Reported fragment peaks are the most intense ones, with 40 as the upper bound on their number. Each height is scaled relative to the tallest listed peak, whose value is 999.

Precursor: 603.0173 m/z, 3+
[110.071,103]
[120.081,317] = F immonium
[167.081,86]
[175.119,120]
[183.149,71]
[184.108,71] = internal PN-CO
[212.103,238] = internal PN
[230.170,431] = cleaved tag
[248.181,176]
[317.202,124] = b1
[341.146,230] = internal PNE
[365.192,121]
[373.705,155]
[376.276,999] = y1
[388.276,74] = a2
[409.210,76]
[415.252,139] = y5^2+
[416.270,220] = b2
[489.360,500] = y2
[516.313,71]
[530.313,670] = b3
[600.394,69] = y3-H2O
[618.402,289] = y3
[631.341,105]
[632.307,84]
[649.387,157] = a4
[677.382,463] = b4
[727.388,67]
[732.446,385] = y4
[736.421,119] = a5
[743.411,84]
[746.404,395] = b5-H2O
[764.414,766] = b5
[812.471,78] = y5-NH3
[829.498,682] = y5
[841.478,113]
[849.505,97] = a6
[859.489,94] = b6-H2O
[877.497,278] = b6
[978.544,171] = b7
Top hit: (+229.16)-SVNFSLTPNEIK(+229.16)
Reliability: 99%
Elemental formula: C76[13C]8H137N17[15N]2O24
Calculated monoisotopic mass: 1806.0293 Da
Share of listed intensity explained: 85%
Bonds covered: 11 of 11
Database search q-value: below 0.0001
Protein: Microtubule-associated protein 1B (Map1b, P15205)
Organism: Rattus norvegicus
Precursor neutral mass: 1806.030 Da

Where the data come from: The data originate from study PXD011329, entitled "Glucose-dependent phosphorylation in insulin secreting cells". Derived from Rattus norvegicus. Sample conditions: strain: INS-1E; material: cell lysate; medium: Krebs-Ringer bicarbonate HEPES buffer; multiplexed conditions: high glucose 16.7 mM and low glucose 2.5 mM at 5, 30 and 60 min. The peptides result from digestion with trypsin. Instrument of acquisition: LTQ Orbitrap Elite.